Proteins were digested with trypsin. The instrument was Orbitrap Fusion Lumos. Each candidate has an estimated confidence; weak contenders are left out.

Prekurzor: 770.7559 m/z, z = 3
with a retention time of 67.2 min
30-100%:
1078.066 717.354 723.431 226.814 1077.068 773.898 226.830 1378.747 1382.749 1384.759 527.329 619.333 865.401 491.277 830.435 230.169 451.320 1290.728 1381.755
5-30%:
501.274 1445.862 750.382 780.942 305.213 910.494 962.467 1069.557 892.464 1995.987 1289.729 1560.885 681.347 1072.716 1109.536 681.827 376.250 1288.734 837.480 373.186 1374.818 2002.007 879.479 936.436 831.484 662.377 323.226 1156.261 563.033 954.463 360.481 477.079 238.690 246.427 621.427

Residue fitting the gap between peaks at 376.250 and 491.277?
Measured gap 115.027 versus residue mass 115.027: a match to aspartate (D).

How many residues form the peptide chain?
It contains 17 residues.

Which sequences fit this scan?
(+304.21)-ADGAMDAGNMLK(+304.21)PALAR (confident, 99%)

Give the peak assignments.
y5 (527.329); y7 (1072.716); y10 (1374.818); y11 (1445.862); y11++ (723.431); y12 (1560.885); y12++ (780.942); y15++ (910.494); b1 (376.250); b2 (491.277); b4 (619.333); b5 (750.382); b6 (865.401); b7 (936.436); b12++ (892.464); cleaved tag (305.213)

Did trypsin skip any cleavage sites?
Zero.